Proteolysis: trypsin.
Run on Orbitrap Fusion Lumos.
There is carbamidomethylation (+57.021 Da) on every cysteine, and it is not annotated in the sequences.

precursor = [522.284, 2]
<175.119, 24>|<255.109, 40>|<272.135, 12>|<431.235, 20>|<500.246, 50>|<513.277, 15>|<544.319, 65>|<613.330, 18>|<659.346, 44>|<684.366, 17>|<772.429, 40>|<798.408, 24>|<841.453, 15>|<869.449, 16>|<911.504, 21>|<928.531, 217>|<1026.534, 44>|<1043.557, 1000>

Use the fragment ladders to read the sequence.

The precursor has m/z 522.284 and charge 2+, which gives a neutral mass of 1042.553 Da.

y ions read from the C-terminal end; the starting point is water plus a proton (19.018):
y1 175.119: +156.101 = R
y(n) 431.235: +256.116 = maybe Q + Q
y(n) 544.319: +113.084 = L/I
y(n) 659.346: +115.027 = D
y(n) 772.429: +113.083 = L/I
y(n) 928.531: +156.102 = R
Taking the last y ion from MH+ leaves 115.03 = D

Starting from a proton (1.007), the b series reads from the N-terminus:
b2 272.135: +271.128 = a gap (could be D + R, in either order)
b4 500.246: +228.111 = a gap (could be D + L/I, or E + V, or M + P, in either order)
b5 613.330: +113.084 = L/I
b6 684.366: +71.036 = A
b7 798.408: +114.042 = N
b8 869.449: +71.041 = A
MH+ less water exceeds the last b ion by 156.10, corresponding to R

Calculated mass 1042.552 Da; matched peptide DRIDIANAR. The masses do not tell L from I, so that choice is not read from the ladders.

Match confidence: confident, 99%
Marked peaks: y1 175.119, b2-NH3 255.109, b2 272.135, y4 431.235, b4 500.246, precursor-H2O(2+) 513.277, y5 544.319, b5 613.330, y6 659.346, b6 684.366, y7 772.429, b7 798.408, a8 841.453, b8 869.449, y8-NH3 911.504, y8 928.531, precursor 1043.557